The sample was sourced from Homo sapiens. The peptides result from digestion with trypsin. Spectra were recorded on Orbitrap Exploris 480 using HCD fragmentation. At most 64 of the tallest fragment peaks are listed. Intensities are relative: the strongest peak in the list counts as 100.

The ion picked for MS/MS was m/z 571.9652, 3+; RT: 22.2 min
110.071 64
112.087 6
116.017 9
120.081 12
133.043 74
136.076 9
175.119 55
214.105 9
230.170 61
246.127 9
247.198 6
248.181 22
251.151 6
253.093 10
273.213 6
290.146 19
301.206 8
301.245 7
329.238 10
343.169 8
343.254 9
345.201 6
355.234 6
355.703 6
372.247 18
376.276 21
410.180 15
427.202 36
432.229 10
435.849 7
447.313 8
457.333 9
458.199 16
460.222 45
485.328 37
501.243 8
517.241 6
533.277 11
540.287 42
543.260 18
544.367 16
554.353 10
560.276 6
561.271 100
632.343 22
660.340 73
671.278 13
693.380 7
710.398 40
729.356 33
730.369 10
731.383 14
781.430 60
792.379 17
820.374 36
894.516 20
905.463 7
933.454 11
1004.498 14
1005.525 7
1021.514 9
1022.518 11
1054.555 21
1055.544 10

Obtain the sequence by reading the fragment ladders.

Precursor (3+) at m/z 571.9652: neutral mass 1712.874 Da.

y series, read from the C-terminus, beginning at water plus a proton (19.018):
y1 175.119: +156.101 = R
y2 290.146: +115.027 = D
y3 427.202: +137.056 = H
y4 540.287: +113.085 = L/I
y? 710.398: +170.111 = a gap that fits A + V, or G + L/I (order open)
y? 781.430: +71.032 = A
y? 894.516: +113.086 = L/I
y? 1054.555: +160.039 = C(+57.02)
From the final y ion to the full peptide (MH+): 659.33 = a gap, left open

b series, reading in from the N-terminus, initial value a proton (1.007):
b1 345.201: +344.194 = D with the terminal +229.16
b2 460.222: +115.021 = D
b3 561.271: +101.049 = T
b4 660.340: +99.069 = V
b5 820.374: +160.034 = C(+57.02)
b6 933.454: +113.080 = L/I
b7 1004.498: +71.044 = A

From these steps alone: [TMT6plex]-DDTVC[Carbamidomethyl]LA<gap 170.111>LHDR. Any L could be I.

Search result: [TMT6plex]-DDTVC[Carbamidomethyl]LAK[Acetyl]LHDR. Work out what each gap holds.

K[Acetyl] weighs 170.106, for the gap of 170.111.
The peptide's calculated mass is 1712.872 Da.

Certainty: high, 90%
Annotation:
- y1, 175.12
- y2, 290.15
- y3, 427.20
- y3^2, 214.11
- y4, 540.29
- y5, 710.40
- y5^2, 355.70
- y6, 781.43
- y7, 894.52
- y8, 1054.56
- b1, 345.20
- b2, 460.22
- b3, 561.27
- b4, 660.34
- b5, 820.37
- b6, 933.45
- b7, 1004.50
- y3-NH3, 410.18
- y5-NH3, 693.38
- b3-H2O, 543.26
- a2, 432.23
- a3, 533.28
- a4, 632.34
- a5, 792.38
- a6, 905.46
- int. LH, 251.15
- int. HD, 253.09
- int. LAK[Acetyl], 355.23
- immonium H, 110.07
- immonium R-NH3, 112.09
- immonium C(cam), 133.04
- tag ion, 230.17